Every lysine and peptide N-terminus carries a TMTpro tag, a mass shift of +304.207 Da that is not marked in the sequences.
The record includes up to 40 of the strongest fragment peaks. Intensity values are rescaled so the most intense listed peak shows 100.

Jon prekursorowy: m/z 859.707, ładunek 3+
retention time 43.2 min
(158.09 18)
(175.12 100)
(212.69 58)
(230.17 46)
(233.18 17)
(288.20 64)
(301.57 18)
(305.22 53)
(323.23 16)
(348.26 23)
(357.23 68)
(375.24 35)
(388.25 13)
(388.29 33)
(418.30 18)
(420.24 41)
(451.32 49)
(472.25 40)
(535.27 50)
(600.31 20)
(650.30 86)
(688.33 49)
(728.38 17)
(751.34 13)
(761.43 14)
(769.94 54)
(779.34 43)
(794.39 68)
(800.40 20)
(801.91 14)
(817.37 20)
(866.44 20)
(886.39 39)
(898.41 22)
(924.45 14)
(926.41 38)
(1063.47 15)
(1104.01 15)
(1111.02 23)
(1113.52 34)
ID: DDDEFHKS[+79.9663]ESEDS[+79.9663]IR
Certainty: 98%
Close rivals: n/a
Formula: C89[13C]14H161N23[15N]4O45P2; Theoretical neutral mass: 2576.0966 Da; Cleavages seen: 8 of 14; Taxon: Mus musculus; Precursor neutral mass: 2576.099 Da; Stretches of unproven order: K7-S13
What each peak is:
m/z 175.12: y1
m/z 650.30: b3
m/z 357.23: y3-H3PO4
m/z 288.20: y2
m/z 305.22: intact tag
m/z 535.27: b2
m/z 688.33: y6-H3PO4
m/z 779.34: b4
m/z 420.24: b1
m/z 472.25: y4-H3PO4
m/z 926.41: b5
m/z 898.41: a5
m/z 817.37: y7-H3PO4
m/z 600.31: int KS[+79.9663]
m/z 158.09: y1-NH3
m/z 1063.47: b6
m/z 751.34: a4

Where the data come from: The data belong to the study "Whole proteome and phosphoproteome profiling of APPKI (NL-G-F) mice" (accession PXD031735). The sample material stems from Mus musculus. Recorded for this sample: material: brain. Digest: trypsin. Data were collected with HCD fragmentation on Q Exactive HF.